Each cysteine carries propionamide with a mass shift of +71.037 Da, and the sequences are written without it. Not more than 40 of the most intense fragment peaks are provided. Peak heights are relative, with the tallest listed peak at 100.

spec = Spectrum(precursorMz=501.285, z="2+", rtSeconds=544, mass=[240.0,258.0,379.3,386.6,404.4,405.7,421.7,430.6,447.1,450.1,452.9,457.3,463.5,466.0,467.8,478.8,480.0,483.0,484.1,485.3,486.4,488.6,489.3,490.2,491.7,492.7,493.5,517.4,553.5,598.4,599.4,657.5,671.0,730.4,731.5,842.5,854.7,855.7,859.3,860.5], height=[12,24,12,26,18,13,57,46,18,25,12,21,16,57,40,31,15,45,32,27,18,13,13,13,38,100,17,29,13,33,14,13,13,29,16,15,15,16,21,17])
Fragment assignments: y3 +KEK at 404.4; y4 +L at 517.4; y6 +NV at 730.4; y7 +E at 859.3; y7^2+ at 430.6; y8^2+ +A at 466.0; b6 at 598.4; y7-NH3 at 842.5; precursor-H2O^2+ at 492.7; b6 13C at 599.4; y6 13C at 731.5
Plausible peptides:
1. AAENVLKEK, probability 0.99
Theoretical neutral mass: 1000.5553 Da
Matched intensity: 38%
Backbone bonds with an ion: 5 of 8
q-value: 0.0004
Protein match: Lipoprotein (CPZ25_017665, A0A4P9CBQ6)
Taxon: Eubacterium maltosivorans
Neutral mass: 1000.555 Da
Residues the ladder does not order: N4-V5, K7-K9

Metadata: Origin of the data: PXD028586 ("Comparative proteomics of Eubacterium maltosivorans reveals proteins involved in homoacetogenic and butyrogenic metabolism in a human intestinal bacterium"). This sample is of Eubacterium maltosivorans origin. Conditions of this sample: material: cells; time: late exponential phase. Proteins were proteolysed with trypsin. Spectra were recorded on LTQ Orbitrap using CID fragmentation. MS2 resolution: low (0.5 m/z tolerance).